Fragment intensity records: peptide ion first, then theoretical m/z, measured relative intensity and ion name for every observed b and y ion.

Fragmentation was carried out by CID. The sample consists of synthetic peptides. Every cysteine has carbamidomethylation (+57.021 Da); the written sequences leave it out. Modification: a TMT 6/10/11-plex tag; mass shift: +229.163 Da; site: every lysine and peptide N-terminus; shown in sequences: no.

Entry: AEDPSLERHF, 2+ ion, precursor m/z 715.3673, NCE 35
<pre>
(301.207 2%) <b1>
(303.145 2%) <y2>
(430.250 7%) <b2>
(459.246 4%) <y3>
(545.277 100%) <b3>
(564.298 11%) <b8 2+>
(588.289 1%) <y4>
(632.828 12%) <b9 2+>
(642.330 3%) <b4>
(842.446 2%) <b6>
(885.458 98%) <y7>
(971.488 5%) <b7>
(1000.485 2%) <y8>
(1127.589 2%) <b8>
(1129.527 1%) <y9>
</pre>

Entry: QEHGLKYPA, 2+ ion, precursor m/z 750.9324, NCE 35
<pre>
(358.229 5%) <b1>
(487.271 14%) <b2>
(572.322 1%) <y8 2+>
(576.351 53%) <b6 2+>
(624.330 9%) <b3>
(657.882 100%) <b7 2+>
(681.352 4%) <b4>
(706.409 13%) <b8 2+>
(707.429 17%) <y4>
(794.436 6%) <b5>
(820.513 3%) <y5>
(877.534 12%) <y6>
(1014.593 14%) <y7>
(1143.636 6%) <y8>
(1151.694 2%) <b6>
(1314.757 1%) <b7>
</pre>

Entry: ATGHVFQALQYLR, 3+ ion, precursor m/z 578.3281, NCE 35
<pre>
(175.119 4%) <y1>
(288.203 4%) <y2>
(298.671 100%) <b4 2+>
(301.207 2%) <b1>
(348.206 79%) <b5 2+>
(402.255 3%) <b2>
(421.740 42%) <b6 2+>
(446.256 3%) <y7 2+>
(451.266 17%) <y3>
(459.276 35%) <b3>
(485.769 59%) <b7 2+>
(519.790 8%) <y8 2+>
(521.288 69%) <b8 2+>
(596.335 68%) <b4>
(637.854 9%) <y10 2+>
(641.859 15%) <b10 2+>
(692.409 44%) <y5>
(695.404 22%) <b5>
(723.391 17%) <b11 2+>
(763.446 62%) <y6>
(779.933 9%) <b12 2+>
(842.472 7%) <b6>
(891.505 48%) <y7>
(1038.573 45%) <y8>
(1137.641 4%) <y9>
</pre>